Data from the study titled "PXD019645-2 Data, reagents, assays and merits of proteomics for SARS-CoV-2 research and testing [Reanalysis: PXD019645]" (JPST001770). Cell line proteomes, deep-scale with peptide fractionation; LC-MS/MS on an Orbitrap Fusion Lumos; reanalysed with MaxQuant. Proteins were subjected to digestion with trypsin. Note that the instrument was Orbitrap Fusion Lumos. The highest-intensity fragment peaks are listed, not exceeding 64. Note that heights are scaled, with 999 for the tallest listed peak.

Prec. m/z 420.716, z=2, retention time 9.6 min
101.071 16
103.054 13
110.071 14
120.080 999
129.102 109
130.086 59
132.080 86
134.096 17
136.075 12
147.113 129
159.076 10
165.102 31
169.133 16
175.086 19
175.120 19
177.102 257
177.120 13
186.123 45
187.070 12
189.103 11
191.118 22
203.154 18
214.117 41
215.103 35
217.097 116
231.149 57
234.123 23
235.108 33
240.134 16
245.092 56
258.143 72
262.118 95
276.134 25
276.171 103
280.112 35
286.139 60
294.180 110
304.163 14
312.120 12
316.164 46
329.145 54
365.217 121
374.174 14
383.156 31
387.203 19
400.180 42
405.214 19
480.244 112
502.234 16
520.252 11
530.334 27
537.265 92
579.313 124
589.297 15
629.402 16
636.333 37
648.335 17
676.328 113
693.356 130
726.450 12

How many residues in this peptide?
7 residues.

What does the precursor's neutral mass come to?
The m/z less the proton mass (1.00728), all multiplied by 2, is 839.417 Da.

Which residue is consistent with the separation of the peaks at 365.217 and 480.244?
Gap of 115.027 observed, consistent with residue mass 115.027 for aspartate (D).

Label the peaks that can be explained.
[(120.080, "imm(F)"), (693.356, "y6"), (147.113, "y1"), (579.313, "y5"), (365.217, "y3"), (676.328, "y6-NH3"), (480.244, "y4"), (294.180, "y2"), (129.102, "y1-H2O"), (276.171, "y2-H2O"), (262.118, "b2"), (286.139, "internal VDA"), (130.086, "y1-NH3"), (245.092, "b2-NH3"), (329.145, "internal NVD"), (186.123, "internal NV-CO"), (400.180, "internal NVDA"), (214.117, "internal NV"), (215.103, "internal VD"), (234.123, "a2"), (187.070, "internal DA"), (159.076, "internal DA-CO")]

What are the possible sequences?
FNVDAFK
Estimated probability: 99%
Other possibilities: none close